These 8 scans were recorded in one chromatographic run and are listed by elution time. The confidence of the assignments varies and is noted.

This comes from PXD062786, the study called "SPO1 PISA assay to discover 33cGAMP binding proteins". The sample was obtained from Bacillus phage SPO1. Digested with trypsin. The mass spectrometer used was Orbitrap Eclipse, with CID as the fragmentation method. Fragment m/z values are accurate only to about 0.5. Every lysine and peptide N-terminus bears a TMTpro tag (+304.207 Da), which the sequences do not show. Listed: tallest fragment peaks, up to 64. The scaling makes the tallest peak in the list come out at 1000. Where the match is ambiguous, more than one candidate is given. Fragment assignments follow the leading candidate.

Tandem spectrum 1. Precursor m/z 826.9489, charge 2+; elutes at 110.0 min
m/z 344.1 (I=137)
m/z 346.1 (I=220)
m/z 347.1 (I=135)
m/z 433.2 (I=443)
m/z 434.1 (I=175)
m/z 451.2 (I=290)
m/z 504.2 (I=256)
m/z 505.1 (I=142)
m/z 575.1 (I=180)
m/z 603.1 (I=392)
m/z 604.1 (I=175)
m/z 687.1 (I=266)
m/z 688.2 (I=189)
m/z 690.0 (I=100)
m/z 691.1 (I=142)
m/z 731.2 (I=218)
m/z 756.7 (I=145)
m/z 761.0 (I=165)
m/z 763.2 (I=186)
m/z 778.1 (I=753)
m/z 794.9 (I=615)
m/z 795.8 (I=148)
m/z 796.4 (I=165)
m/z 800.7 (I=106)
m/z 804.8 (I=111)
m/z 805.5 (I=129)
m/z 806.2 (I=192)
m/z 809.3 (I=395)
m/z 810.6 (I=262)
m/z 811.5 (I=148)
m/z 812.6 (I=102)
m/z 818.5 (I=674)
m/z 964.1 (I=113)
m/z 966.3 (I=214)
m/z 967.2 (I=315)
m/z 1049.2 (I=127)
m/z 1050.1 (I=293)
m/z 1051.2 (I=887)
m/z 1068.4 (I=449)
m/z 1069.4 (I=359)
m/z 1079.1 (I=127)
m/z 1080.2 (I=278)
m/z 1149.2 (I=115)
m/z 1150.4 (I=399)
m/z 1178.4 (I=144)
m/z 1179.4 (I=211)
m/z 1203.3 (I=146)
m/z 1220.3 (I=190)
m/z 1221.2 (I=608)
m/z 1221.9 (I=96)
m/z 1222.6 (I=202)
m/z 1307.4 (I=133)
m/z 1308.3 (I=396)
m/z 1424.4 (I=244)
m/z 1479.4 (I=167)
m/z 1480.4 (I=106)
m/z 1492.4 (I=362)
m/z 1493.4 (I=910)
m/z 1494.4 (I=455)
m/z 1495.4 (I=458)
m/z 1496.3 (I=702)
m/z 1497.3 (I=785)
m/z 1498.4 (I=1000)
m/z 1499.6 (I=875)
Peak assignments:
ion	m/z
y3 +GNR	346.1
y6 +IVE	687.1
y6++	344.1
y10	1149.2
y11 +A	1220.3
b1 +Q	433.2
b2 +A	504.2
b3 +V	603.1
b4 +S	690.0
b6 +FE	966.3
b8 +IV	1178.4
b9 +E	1307.4
a5	809.3
a3 or y10++	575.1
b1 iso1	434.1
b3 iso1	604.1
Sequence: QAVSFEIVEGNR
Chance of being right: 0.50
Next best: something else (0.50)

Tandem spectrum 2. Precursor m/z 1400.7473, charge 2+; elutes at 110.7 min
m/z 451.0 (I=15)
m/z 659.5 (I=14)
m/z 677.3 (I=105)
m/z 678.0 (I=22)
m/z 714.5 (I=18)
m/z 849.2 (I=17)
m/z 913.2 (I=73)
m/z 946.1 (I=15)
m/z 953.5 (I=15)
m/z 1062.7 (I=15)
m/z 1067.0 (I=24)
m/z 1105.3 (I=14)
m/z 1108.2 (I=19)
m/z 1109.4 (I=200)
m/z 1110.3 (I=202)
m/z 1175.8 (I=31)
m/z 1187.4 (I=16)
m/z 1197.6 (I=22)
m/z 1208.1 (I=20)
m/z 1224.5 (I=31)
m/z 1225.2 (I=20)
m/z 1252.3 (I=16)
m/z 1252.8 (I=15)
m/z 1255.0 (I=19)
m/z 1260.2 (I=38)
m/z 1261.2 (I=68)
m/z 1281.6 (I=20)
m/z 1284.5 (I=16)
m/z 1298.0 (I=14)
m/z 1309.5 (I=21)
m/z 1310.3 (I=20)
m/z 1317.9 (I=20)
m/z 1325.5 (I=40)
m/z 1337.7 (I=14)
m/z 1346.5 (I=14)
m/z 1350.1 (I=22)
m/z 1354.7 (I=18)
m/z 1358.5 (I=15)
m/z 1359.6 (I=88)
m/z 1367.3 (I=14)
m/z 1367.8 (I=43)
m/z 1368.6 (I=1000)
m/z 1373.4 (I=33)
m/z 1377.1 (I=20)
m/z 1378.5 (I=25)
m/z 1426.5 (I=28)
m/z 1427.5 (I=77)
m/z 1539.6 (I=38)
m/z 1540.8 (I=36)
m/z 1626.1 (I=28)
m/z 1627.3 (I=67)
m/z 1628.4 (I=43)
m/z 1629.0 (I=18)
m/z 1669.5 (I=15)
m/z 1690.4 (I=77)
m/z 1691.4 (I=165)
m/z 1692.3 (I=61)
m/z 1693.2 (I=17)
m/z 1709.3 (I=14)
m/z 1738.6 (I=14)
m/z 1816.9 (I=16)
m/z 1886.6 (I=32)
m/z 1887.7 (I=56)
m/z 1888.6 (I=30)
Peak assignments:
ion	m/z
y3 +PEK	677.3
y4 +K	1109.4
y5 +D	1224.5
y6 +T	1325.5
y7 +T	1426.5
y8 +I	1539.6
b6	913.2
b9 +FAE	1260.2
b10 +I	1373.4
b13 +TTD	1690.4
b15++ +KP	1110.3
Sequence: GM[+15.9949]TTSDFAEITTDKPEK with an M+1 precursor
Chance of being right: 0.99
Next best: -
PTMs: oxidation on M2
Calculated monoisotopic mass: 2798.4830 Da

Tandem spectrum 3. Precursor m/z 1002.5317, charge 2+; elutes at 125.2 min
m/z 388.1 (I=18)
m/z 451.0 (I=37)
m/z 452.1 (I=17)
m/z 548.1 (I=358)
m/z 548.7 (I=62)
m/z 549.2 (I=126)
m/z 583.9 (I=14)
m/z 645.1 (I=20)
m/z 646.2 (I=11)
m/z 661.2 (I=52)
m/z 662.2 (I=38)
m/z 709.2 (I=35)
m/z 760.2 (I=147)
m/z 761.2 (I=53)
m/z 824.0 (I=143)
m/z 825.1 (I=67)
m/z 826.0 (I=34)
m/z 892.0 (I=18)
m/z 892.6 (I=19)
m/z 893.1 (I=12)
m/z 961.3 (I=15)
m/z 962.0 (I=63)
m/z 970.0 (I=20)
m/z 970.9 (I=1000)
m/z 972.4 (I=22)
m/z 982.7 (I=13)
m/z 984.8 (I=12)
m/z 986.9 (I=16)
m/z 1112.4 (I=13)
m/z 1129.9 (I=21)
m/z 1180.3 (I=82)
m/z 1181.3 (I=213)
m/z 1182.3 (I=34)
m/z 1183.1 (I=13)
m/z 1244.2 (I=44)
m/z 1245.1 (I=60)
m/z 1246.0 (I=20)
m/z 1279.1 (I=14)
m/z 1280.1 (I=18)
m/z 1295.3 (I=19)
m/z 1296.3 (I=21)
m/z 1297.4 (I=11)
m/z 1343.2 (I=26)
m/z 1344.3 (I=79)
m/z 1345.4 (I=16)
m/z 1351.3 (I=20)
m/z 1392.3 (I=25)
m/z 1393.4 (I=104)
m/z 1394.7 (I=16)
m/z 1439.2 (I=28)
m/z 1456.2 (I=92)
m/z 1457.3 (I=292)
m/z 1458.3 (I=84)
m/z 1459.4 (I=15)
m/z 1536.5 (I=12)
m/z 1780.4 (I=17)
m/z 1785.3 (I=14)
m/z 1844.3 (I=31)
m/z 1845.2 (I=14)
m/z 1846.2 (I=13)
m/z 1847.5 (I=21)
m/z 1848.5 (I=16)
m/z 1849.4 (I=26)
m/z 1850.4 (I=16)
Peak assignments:
ion	m/z
y1 +K	451.0
y2 +P	548.1
y3 +L	661.2
y4 +V	760.2
y8	1180.3
b3 +M[+15.9949]QE	709.2
b4 +N[+0.9840]	824.0
b8	1244.2
b9 +V	1343.2
b10 +L	1456.2
b10-NH3	1439.2
y4 iso1	761.2
b4 iso1	825.1
Sequence: M[+15.9949]QEN[+0.9840]GTFDVLPK
Chance of being right: 0.98
Next best: -
PTMs: oxidation on M1 and deamidation on N4
Calculated monoisotopic mass: 2003.0531 Da

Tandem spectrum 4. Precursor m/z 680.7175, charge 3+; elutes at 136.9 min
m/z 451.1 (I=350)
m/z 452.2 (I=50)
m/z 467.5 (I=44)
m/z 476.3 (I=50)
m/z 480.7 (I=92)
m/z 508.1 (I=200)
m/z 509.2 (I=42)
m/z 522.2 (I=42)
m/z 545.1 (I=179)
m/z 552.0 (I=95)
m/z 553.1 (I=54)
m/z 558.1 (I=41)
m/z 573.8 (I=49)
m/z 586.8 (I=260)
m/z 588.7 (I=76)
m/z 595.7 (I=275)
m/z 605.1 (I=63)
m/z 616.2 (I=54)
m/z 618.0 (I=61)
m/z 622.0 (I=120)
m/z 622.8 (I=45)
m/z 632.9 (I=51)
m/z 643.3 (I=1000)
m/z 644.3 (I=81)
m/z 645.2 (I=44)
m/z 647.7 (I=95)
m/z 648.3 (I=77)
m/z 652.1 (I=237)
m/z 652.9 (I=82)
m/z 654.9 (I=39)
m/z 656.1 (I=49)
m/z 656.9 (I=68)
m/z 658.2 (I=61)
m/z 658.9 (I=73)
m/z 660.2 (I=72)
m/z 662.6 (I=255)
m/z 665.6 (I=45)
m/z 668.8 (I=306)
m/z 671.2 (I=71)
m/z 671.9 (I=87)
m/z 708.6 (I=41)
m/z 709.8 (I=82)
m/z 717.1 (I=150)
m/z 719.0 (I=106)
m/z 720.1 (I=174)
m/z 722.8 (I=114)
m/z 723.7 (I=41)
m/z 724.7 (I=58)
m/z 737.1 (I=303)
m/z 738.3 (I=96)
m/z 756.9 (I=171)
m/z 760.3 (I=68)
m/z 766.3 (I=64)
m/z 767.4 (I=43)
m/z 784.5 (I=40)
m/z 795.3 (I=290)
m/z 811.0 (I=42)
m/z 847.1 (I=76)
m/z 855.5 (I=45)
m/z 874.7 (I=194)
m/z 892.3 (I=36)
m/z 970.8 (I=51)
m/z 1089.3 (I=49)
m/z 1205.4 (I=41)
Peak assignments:
ion	m/z
y1 +K	451.1
y2 +G	508.1
y3 +N	622.0
y4 +D	737.1
y6++ +TL	476.3
b3 +TEL	648.3
b4 +A	719.0
b6++ +QL	480.7
b7 +E	1089.3
b7++	545.1
b8++ +T	595.7
b10++ +LD	709.8
b12++ +NG	795.3
y3-NH3	605.1
y4-NH3	720.1
b8-H2O++	586.8
b9-H2O++	643.3
b9++ or y9-H2O++	652.1
y1 iso1	452.2
y2 iso1	509.2
y3 iso1	622.8
y4 iso1	738.3
Sequence: TELAQLETLDNGK
Chance of being right: 0.99
Next best: -
PTMs: only the fixed ones
Calculated monoisotopic mass: 2039.1396 Da

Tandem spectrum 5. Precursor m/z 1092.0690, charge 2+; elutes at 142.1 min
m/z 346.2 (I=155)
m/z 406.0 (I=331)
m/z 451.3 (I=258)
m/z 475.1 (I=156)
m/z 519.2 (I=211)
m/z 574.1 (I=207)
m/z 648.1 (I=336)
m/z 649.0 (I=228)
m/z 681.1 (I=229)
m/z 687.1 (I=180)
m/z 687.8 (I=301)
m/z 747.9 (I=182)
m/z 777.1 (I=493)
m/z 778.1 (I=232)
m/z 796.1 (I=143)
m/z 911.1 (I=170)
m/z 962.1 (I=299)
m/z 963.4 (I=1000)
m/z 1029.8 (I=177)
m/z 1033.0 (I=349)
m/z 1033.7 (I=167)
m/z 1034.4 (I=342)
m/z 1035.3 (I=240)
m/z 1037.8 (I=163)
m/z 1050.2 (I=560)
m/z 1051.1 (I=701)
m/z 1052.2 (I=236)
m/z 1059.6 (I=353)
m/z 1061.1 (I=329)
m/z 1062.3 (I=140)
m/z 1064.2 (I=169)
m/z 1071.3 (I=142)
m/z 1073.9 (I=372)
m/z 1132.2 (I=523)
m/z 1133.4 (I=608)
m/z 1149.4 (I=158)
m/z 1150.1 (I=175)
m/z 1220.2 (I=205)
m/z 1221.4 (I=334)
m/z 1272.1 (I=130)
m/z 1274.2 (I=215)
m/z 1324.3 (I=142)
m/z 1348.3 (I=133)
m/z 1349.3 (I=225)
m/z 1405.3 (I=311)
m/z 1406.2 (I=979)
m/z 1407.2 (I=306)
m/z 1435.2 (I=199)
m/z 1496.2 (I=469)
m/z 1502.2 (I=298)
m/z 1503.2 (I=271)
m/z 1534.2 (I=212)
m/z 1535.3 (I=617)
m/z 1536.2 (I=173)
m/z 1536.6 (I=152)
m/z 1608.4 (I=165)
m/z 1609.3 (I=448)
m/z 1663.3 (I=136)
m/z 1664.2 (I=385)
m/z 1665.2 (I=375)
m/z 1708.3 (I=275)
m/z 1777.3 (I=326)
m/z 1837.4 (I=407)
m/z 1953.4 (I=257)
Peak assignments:
ion	m/z
y3 +GNR	346.2
y4 +E	475.1
y5 +V	574.1
y6 +I	687.1
y8 +FE	963.4
y9 +S	1050.2
y10 +V	1149.4
b1 +T	406.0
b2 +L	519.2
b3 +E	648.1
b4 +E	777.1
b7 +GQA	1033.7
b4 iso1	778.1
Sequence: TLEEGQAVSFEIVEGNR with an M+1 precursor
Chance of being right: 0.99
Next best: -
PTMs: only the fixed ones
Calculated monoisotopic mass: 2181.1238 Da

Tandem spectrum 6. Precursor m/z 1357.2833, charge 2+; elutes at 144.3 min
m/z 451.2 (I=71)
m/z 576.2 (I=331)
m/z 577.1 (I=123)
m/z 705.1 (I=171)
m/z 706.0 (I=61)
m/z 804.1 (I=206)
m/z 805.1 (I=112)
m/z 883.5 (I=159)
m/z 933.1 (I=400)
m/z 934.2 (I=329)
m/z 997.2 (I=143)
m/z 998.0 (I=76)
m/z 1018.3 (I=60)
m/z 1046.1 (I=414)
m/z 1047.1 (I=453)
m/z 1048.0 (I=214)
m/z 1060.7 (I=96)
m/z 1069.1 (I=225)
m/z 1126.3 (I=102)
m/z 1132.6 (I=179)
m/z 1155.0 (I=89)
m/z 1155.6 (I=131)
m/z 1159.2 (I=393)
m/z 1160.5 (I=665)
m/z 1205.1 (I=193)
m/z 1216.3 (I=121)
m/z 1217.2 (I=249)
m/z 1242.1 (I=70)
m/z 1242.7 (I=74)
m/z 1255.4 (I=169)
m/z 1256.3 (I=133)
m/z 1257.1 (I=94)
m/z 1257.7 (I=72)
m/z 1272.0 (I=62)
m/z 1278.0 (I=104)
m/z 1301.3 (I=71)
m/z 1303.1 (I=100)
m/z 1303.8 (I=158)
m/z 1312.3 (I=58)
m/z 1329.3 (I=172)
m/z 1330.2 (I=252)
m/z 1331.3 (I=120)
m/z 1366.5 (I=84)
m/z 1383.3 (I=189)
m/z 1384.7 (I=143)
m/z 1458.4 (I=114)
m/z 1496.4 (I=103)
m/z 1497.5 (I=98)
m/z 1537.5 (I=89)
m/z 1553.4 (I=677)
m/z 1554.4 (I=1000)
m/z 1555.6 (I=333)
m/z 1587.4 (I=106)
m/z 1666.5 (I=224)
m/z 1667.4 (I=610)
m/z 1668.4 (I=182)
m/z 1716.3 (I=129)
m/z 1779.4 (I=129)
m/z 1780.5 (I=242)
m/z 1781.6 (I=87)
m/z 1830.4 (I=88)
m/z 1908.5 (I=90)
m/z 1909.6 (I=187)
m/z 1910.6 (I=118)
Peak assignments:
ion	m/z
y1 +K	451.2
y2 +K	883.5
y5 +EEN	1255.4
y13++	1069.1
y15++ +GD	1155.0
b3 +VGD	576.2
b4 +E	705.1
b5 +V	804.1
b6 +E	933.1
b7 +I	1046.1
b8 +I	1159.2
b9 +G	1216.3
y6-NH3	1366.5
a7	1018.3
y4 or y14++	1126.3
b3 iso1	577.1
b4 iso1	706.0
b5 iso1	805.1
y5 iso1	1256.3
Sequence: VGDEVEIIGLQEENKK with an M+1 precursor
Chance of being right: 0.95
Next best: -
PTMs: only the fixed ones
Calculated monoisotopic mass: 2711.5527 Da

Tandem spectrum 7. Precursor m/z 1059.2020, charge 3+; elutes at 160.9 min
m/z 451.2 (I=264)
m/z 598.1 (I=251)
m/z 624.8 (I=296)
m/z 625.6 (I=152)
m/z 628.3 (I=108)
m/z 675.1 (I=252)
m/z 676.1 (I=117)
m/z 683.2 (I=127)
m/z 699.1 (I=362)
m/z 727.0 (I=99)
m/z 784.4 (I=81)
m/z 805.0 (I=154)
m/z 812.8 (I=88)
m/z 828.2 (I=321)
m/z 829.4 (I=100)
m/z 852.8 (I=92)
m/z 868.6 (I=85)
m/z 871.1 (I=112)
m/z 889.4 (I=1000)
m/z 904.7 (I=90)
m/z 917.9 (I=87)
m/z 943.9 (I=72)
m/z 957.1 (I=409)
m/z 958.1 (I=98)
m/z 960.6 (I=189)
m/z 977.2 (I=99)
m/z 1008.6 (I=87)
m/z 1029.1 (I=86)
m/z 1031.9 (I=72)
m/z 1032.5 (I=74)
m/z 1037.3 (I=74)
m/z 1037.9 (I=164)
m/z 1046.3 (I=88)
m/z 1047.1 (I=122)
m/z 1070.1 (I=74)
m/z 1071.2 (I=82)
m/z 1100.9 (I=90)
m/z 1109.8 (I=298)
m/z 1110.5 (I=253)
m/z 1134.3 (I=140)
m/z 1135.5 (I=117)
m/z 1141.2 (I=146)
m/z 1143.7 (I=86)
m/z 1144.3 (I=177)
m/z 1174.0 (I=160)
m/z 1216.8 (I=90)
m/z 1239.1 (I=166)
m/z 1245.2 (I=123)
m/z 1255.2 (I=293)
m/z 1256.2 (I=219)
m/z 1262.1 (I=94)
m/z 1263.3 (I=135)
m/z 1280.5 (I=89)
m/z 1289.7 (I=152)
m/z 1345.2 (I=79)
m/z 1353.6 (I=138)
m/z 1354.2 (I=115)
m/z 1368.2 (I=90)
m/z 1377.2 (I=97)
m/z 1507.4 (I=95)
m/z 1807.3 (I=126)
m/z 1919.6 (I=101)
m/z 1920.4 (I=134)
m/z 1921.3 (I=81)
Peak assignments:
ion	m/z
y2 +M[+15.9949]K	598.1
y3 +T	699.1
y4 +E	828.2
y5 +E	957.1
y7 +AL	1141.2
y8 +N	1255.2
y8++	628.3
y9 +L	1368.2
y19++	1143.7
b4	675.1
b6 +TI	889.4
b8 +SA	1047.1
b9 +S	1134.3
b12 +GAD	1377.2
b15++ +END	868.6
b17 +AL	1919.6
b17++	960.6
b20++ +NAL	1109.8
b21++ +E	1174.0
b24-H2O++	1353.6
b4 iso1	676.1
y5 iso1	958.1
b9 iso1	1135.5
y8 iso1	1256.2
b17 iso1	1920.4
Sequence: GAEITISASGADENDALNALEETM[+15.9949]K with an M+1 precursor
Chance of being right: 0.95
Next best: -
PTMs: oxidation on M24
Calculated monoisotopic mass: 3173.5895 Da

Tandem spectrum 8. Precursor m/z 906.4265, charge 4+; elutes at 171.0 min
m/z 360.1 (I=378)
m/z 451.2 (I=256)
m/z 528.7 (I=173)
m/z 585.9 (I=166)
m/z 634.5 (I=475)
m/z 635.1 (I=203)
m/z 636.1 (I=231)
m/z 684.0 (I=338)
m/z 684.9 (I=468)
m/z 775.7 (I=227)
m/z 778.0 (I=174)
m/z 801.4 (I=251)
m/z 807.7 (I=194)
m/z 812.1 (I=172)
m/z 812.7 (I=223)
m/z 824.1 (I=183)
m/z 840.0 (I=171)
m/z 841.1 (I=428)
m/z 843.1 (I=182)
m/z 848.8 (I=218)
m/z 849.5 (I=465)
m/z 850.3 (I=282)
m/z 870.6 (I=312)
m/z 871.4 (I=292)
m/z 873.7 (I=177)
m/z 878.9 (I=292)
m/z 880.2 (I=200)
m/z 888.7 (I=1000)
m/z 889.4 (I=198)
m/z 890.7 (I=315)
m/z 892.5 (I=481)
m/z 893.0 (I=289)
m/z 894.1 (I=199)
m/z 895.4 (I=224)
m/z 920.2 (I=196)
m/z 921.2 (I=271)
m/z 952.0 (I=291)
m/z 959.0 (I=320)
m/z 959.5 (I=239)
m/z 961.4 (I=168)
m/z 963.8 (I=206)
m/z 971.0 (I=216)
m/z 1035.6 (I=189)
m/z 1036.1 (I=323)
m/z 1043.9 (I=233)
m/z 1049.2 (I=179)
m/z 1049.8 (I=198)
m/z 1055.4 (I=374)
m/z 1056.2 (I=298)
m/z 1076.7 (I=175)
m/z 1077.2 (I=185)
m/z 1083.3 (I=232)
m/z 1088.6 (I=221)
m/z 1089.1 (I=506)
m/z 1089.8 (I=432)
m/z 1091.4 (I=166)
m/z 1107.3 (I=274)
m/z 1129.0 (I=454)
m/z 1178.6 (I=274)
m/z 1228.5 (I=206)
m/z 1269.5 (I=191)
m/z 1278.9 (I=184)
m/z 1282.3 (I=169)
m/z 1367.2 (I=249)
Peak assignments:
ion	m/z
y3 +ANR	360.1
y7	801.4
y15++	848.8
y16++ +S	892.5
y17++ +G	921.2
y19++ +QT	1035.6
y20++ +W	1129.0
b4	812.1
b5 +F	959.0
b14++	963.8
b17++ +GTQ	1107.3
Sequence: YDDNFPLVVWQTGSGTQSNMNM[+31.9898]NEVVANR
Chance of being right: 0.20
Next best: YDDNFPLVVWQTGSGTQSNM[+31.9898]NMNEVVANR (0.15); something else (0.65)
Positional isomers that this scan does not fully resolve.